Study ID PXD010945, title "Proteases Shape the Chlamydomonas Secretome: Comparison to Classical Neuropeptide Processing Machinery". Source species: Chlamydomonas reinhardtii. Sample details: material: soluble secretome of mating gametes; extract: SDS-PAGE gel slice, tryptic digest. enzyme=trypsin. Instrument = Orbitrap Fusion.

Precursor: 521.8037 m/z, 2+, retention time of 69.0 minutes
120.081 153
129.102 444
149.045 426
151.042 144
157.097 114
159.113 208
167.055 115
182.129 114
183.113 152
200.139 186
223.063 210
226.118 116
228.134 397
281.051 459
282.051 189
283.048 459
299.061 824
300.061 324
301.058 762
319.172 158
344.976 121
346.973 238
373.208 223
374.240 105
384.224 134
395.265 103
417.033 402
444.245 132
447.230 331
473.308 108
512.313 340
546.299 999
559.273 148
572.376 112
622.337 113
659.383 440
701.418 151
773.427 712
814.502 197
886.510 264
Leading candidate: GVLNIVQGSR
Confidence in the match: 0.99
PTMs: none; Molecular formula: C44H79N15O14; Calculated mass: 1041.5931 Da; Mass error: -0.2 ppm; Share of listed intensity explained: 32%; Backbone bonds with an ion: 6 of 9; Source protein: methylmalonate-semialdehyde dehydrogenase (CoA acylating) (CHLRE_16g675650v5, A8J3L9); Residues: 229-238; Organism: Chlamydomonas reinhardtii; Measured neutral mass: 1041.593 Da
Fragment matches: 546.299 y5, 773.427 y7, 129.102 a2, 659.383 y6, 447.230 y4, 886.510 y8, 319.172 y3, 384.224 b4, 157.097 b2